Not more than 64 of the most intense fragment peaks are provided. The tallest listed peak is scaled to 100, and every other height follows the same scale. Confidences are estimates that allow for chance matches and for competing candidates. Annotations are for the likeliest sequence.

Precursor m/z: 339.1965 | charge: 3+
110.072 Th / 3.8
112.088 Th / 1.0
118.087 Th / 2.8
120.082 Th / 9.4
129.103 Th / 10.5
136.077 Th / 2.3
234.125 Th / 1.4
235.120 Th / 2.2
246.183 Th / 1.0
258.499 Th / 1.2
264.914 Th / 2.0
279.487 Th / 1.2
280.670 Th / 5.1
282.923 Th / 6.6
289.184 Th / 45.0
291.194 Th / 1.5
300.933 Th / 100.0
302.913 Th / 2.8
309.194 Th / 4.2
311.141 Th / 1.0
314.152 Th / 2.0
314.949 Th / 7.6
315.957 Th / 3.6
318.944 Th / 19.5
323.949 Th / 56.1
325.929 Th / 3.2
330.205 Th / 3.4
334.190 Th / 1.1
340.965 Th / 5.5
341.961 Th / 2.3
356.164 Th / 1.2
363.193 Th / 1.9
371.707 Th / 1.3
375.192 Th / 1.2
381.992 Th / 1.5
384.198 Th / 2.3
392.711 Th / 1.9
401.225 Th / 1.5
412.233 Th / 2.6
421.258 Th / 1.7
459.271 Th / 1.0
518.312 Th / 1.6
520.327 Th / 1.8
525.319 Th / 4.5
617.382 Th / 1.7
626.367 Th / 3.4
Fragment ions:
y1+	118.087
y5+	525.319
y6+	626.367
b7++	401.225
b7-NH3++	392.711
a2+	234.125
immonium R-NH3	112.088
immonium F	120.082
Ranking:
- NFKTPRGPV, 0.90
Intensity explained: 8%
Backbone bonds with an ion: 4 of 8
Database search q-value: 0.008
From protein: Small ribosomal subunit protein eS17 (RPS17, P08708)
Location: 127-135
Observed mass: 1014.568 Da

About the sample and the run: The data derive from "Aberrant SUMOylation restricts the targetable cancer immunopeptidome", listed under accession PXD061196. Organism: Homo sapiens. Sample details: strain: Karpas-1106P; material: cells (cell line); health: primary mediastinal large B-cell lymphoma; extract: HLA class-I bound peptides (W6/32 immunopurification). Protease: none. Instrument: Q Exactive; fragmentation: HCD.